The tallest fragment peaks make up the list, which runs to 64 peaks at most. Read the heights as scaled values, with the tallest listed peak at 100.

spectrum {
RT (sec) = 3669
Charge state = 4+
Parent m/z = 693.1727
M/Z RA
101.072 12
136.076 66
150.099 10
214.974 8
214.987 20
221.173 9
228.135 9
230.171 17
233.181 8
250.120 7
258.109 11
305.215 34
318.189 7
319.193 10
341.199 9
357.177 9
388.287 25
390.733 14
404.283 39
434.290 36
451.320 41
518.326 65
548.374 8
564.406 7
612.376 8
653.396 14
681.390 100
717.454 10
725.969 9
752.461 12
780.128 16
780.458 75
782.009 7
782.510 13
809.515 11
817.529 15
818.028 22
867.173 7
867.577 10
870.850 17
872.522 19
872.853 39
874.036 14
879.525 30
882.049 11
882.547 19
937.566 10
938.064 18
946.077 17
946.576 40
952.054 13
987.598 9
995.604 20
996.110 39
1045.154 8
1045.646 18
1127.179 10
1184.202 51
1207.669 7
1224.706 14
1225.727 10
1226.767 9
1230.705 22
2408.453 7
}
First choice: (tmtpro)-VNYVVQEAIVVIRDIFRK(tmtpro) - near certain, 99%
Mods: a TMTpro tag on the N-terminus and a TMTpro tag on K18 | Formula: C116[13C]14H215N29[15N]4O32 | Calculated mass: 2768.6562 Da | Precursor error: +2.0 ppm | Share of listed intensity explained: 61% | Bond coverage: 10 of 17 | Neutral mass: 2768.662 Da
Matched peaks: 451.320 -> y1 | 867.577 -> y4 | 434.290 -> y4 2+ | 782.009 -> y10 2+ | 817.529 -> y11 2+ | 882.049 -> y12 2+ | 946.077 -> y13 2+ | 995.604 -> y14 2+ | 1045.154 -> y15 2+ | 404.283 -> b1 | 518.326 -> b2 | 681.390 -> b3 | 780.458 -> b4 | 879.525 -> b5 | 1207.669 -> b8 | 952.054 -> b14 2+ | 937.566 -> y13-NH3 2+ | 653.396 -> a3 | 752.461 -> a4 | 228.135 -> internal VQ | 258.109 -> internal QE | 357.177 -> internal VQE | 101.072 -> immonium Q | 136.076 -> immonium Y | 305.215 -> intact tag | 782.510 -> y10 2+ isotope | 818.028 -> y11 2+ isotope | 882.547 -> y12 2+ isotope | 938.064 -> y13-NH3 2+ isotope | 996.110 -> y14 2+ isotope

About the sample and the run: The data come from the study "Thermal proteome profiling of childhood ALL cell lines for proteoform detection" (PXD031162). The biological material was derived from Homo sapiens. Conditions of this sample: material: cells; health: childhood B cell precursor acute lymphoblastic leukemia; extract: soluble protein after heat treatment; fraction: 56. Enzyme used for proteolysis: trypsin. How were the spectra acquired? On Q Exactive HF, using HCD.